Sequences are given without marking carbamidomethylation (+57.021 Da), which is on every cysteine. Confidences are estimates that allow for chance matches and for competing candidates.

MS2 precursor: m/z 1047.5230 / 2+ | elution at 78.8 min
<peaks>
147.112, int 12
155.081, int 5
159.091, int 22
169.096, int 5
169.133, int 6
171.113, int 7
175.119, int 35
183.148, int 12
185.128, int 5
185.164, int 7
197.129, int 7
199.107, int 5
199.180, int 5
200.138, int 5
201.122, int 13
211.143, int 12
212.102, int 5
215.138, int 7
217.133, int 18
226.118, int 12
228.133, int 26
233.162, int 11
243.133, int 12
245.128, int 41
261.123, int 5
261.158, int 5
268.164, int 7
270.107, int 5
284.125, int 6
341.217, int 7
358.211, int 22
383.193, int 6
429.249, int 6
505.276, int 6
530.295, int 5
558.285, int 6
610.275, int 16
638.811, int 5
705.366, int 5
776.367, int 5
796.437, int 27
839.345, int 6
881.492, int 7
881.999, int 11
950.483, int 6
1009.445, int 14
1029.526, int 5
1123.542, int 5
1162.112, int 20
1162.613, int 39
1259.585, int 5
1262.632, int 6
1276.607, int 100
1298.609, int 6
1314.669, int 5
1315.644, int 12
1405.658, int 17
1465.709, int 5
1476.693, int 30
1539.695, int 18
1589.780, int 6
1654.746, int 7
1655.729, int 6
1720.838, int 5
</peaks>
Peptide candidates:
1. FLPFIAEPGLGINDFCQR (confidence 0.99)
Mods: only the fixed ones
Precursor error: -4.3 ppm
Explained intensity: 42%
Cleavages seen: 10 of 17
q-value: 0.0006
Protein's organism: Phaeodactylum tricornutum
Observed mass: 2093.031 Da
Annotated peaks: 175.12 is y1 | 610.28 is y4 | 839.35 is y6 | 1009.45 is y8 | 1276.61 is y11 | 638.81 is y11 2+ | 1405.66 is y12 | 1476.69 is y13 | 1589.78 is y14 | 261.16 is b2 | 358.21 is b3 | 505.28 is b4 | 1259.59 is y11-NH3 | 233.16 is a2 | 228.13 is internal GLG | 268.16 is internal PGL | 284.13 is internal EPG | 341.22 is internal GLGI | 429.25 is internal PFIA

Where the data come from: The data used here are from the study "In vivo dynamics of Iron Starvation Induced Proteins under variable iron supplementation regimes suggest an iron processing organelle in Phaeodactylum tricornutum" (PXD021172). The biological source of the sample is Phaeodactylum tricornutum. The sample: material: cells. The sample was digested using trypsin. Instrument used: Q Exactive Plus.